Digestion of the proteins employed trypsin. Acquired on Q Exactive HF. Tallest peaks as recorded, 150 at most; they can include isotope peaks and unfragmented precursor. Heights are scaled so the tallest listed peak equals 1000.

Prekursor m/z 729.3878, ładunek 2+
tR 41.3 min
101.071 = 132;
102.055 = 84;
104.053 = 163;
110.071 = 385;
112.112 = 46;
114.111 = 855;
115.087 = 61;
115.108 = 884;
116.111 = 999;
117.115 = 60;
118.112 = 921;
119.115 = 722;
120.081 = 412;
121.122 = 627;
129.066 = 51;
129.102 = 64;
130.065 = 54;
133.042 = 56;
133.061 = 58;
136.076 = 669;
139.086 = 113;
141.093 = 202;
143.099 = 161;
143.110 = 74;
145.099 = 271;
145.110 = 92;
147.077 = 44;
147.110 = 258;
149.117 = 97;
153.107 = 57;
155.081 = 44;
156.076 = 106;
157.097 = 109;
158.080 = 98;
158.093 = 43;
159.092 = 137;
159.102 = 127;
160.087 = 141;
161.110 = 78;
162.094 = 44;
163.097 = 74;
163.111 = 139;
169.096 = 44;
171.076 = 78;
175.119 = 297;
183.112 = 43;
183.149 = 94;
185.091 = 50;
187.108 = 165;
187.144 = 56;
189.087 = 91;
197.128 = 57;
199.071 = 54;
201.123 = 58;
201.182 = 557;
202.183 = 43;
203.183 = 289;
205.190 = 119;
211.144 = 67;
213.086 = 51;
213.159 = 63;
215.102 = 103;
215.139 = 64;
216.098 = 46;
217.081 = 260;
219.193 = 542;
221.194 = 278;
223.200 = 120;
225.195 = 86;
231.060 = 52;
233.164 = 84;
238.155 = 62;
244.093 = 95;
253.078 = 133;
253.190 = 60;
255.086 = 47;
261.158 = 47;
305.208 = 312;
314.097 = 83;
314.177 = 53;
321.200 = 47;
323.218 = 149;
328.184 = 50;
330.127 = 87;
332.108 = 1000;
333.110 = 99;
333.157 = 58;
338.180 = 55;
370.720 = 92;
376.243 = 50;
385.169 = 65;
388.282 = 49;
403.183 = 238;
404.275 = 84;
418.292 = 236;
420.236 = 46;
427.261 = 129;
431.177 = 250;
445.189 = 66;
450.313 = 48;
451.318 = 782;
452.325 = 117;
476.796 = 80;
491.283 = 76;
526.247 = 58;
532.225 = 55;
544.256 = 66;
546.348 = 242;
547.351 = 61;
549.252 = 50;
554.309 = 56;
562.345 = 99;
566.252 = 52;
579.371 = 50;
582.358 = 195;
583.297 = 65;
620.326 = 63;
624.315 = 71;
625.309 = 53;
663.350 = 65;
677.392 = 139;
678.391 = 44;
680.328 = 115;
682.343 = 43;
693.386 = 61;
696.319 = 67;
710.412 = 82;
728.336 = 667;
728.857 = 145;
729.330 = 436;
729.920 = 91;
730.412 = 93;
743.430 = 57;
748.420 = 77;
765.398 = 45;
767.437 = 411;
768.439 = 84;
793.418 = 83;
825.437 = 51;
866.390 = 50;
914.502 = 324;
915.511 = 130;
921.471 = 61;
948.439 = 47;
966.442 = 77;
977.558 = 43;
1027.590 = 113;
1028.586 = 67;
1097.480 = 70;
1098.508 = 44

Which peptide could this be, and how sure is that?
TDDVLFGQMK[iTRAQ8plex] (near certain, 99%)

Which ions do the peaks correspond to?
451.318 y1+; 582.358 y2+; 710.412 y3+; 767.437 y4+; 914.502 y5+; 1027.590 y6+; 217.081 b2+; 332.108 b3+; 431.177 b4+; 544.256 b5+; 693.386 y3-NH3+; 199.071 b2-H2O+; 314.097 b3-H2O+; 526.247 b5-H2O+; 189.087 a2+; 403.183 a4+; 328.184 internal DVL; 330.127 internal DDV; 333.157 internal FGQ; 101.071 Imm-Q; 104.053 Imm-M; 114.111 reporter ion; 115.108 reporter ion; 116.111 reporter ion; 117.115 reporter ion; 118.112 reporter ion; 119.115 reporter ion; 121.122 reporter ion; 333.110 b3+ iso1; 452.325 y1+ iso1; 768.439 y4+ iso1; 915.511 y5+ iso1; 1028.586 y6+ iso1

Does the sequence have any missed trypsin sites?
Missed sites: 0.